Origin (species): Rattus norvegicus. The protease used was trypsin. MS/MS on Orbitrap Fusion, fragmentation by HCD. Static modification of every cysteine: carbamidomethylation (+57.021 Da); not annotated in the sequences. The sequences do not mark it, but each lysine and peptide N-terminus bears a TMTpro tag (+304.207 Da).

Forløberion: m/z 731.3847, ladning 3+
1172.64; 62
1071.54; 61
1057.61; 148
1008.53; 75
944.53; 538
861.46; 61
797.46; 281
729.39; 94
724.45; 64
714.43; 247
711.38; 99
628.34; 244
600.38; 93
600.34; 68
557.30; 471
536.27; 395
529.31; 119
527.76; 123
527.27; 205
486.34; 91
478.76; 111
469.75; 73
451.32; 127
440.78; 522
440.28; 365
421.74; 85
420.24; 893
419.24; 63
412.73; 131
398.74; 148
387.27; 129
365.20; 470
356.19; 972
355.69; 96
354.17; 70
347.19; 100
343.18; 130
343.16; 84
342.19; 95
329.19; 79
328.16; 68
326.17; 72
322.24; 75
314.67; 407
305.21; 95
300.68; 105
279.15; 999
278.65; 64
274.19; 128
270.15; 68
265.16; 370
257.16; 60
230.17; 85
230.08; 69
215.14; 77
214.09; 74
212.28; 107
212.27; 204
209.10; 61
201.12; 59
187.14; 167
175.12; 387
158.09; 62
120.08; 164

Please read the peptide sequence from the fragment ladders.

The uncharged mass of the precursor at m/z 731.3847 (3+) is 2191.132 Da.

y fragments, read from the C-terminus, starting with one water and one proton (19.018):
y1 175.12: +156.10 = R
y2 274.19: +99.07 = V
y3 387.27: +113.08 = L/I
y4 486.34: +99.07 = V
y5 600.38: +114.04 = N
y6 714.43: +114.05 = N
y7 861.46: +147.03 = M(+15.99)
y8 1008.53: +147.07 = F
Between the last y ion and the whole peptide (MH+): 1183.61 = a gap of unknown composition

Here is the b series, read from the N-terminus and starting from a proton (1.007):
b1 420.24: +419.23 = D with the terminal +304.21
b2 557.30: +137.06 = H
b3 628.34: +71.04 = A
b4 729.39: +101.05 = T
b ion 1071.54: +342.15 = a gap of unknown composition

The complement of y 1008.53 lies 113.08 from b 1071.54: L/I

That gives DHAT(342.15 Da)LFM(ox)NNVLVR; these steps do not settle the rest. Each L may be isoleucine.

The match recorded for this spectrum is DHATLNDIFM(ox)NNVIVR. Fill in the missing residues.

342.15: LND, 342.154 by calculation
Its calculated mass is 2191.138 Da, and the precursor gives 2191.132.

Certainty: very high
Explained peaks:
120.08 → imm F
158.09 → y1-NH3+
175.12 → y1+
187.14 → internal TL-CO
209.10 → internal HA
215.14 → internal TL
230.08 → internal ND
257.16 → y2-NH3+
270.15 → b2-H2O++
274.19 → y2+
279.15 → b2++
305.21 → whole tag
314.67 → b3++
328.16 → internal NNV
343.16 → internal LND
356.19 → b4-H2O++
365.20 → b4++
387.27 → y3+
412.73 → b5-H2O++
420.24 → b1+
421.74 → b5++
469.75 → b6-H2O++
478.76 → b6++
486.34 → y4+
527.27 → b7-H2O++
527.76 → b7-NH3++
529.31 → a2+
536.27 → b7++
557.30 → b2+
600.34 → a3+
600.38 → y5+
628.34 → b3+
711.38 → b4-H2O+
714.43 → y6+
729.39 → b4+
797.46 → y7-CH4SO+
861.46 → y7+
944.53 → y8-CH4SO+
1008.53 → y8+
1057.61 → y9-CH4SO+
1071.54 → b7+
1172.64 → y10-CH4SO+